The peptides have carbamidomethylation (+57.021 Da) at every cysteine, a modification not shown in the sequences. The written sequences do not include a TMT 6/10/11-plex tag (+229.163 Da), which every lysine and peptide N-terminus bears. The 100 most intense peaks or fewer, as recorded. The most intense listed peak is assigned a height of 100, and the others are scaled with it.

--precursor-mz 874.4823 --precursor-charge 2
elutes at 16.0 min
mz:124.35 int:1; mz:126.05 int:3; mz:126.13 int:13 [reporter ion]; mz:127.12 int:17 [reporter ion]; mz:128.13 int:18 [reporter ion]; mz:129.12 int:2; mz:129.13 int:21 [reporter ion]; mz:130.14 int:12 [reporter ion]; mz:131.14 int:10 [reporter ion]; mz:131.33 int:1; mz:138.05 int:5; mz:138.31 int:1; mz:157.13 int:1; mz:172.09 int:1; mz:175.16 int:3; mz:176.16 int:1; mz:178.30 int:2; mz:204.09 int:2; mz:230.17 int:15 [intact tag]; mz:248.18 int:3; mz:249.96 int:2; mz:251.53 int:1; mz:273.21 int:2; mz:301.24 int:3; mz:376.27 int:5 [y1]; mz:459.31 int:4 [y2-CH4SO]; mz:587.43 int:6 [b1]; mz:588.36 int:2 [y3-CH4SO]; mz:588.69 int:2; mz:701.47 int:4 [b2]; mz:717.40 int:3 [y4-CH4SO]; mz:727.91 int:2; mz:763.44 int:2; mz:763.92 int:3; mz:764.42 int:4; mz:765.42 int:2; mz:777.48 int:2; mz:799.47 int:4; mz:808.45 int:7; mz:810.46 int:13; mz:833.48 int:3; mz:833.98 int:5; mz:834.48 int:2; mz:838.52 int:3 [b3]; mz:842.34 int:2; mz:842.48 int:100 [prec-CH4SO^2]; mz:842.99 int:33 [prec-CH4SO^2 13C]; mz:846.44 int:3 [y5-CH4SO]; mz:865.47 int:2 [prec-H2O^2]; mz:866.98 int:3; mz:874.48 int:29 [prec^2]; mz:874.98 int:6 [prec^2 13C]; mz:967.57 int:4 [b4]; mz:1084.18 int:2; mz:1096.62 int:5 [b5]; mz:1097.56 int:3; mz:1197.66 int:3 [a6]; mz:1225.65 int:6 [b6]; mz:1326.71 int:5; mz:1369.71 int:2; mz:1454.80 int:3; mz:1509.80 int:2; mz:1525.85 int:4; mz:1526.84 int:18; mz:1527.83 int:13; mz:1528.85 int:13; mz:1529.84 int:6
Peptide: KNHEEEM[Oxidation]K - 0.90
Modifications: oxidation on M7 | Formula: C66[13C]12H129N16[15N]3O23S | Calculated mass: 1746.9543 Da | Error: -2.4 ppm | Explained intensity: 67% | Bond coverage: 7 of 7 | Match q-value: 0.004 | Precursor neutral mass: 1746.950 Da

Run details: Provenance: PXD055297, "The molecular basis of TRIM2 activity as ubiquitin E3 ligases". Species in the dataset: Homo sapiens and Mus musculus. Conditions of this sample: method: TMT isobaric labelling, high pH reversed-phase fractionation, nanoLC-MS/MS DDA; fraction: fraction 10. Proteins were cut into peptides with trypsin. Precursor fragmentation: HCD.